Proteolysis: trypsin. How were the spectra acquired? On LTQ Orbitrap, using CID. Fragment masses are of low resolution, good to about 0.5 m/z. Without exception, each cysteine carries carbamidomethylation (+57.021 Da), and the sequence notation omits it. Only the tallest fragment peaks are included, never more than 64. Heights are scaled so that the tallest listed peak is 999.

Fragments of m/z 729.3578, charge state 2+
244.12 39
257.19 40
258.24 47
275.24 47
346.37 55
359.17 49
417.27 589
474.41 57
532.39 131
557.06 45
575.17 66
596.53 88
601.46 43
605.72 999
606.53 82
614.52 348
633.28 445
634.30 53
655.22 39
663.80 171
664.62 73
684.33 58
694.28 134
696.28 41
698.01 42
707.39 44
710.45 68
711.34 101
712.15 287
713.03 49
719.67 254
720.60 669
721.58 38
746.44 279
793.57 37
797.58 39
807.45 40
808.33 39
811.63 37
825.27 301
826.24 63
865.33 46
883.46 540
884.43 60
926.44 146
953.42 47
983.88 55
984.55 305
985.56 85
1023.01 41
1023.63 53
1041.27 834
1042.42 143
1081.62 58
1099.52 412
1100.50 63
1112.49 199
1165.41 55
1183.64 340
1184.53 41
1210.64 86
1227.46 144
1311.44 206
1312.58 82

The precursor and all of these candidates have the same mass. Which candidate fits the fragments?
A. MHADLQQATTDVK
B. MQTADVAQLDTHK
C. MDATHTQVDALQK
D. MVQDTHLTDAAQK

D - MVQDTHLTDAAQK.

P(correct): 99%
Ions assigned:
y2-H2O: 257.19
y2-NH3: 258.24
y2: 275.24
y3: 346.37
b3: 359.17
y4: 417.27
y5: 532.39
b5: 575.17
y11++: 614.52
y6: 633.28
y6 isotope: 634.30
y12++: 663.80
a6: 684.33
b6-H2O: 694.28
b6: 712.15
b6 isotope: 713.03
precursor-H2O++: 720.60
y7: 746.44
b7-H2O: 807.45
b7: 825.27
b7 isotope: 826.24
y8-H2O: 865.33
y8: 883.46
y8 isotope: 884.43
b8: 926.44
y9: 984.55
y9 isotope: 985.56
b9-H2O: 1023.63
b9: 1041.27
b9 isotope: 1042.42
y10-H2O: 1081.62
y10: 1099.52
y10 isotope: 1100.50
b10: 1112.49
b11-H2O: 1165.41
b11: 1183.64
b11 isotope: 1184.53
y11-NH3: 1210.64
y11: 1227.46
b12: 1311.44
b12 isotope: 1312.58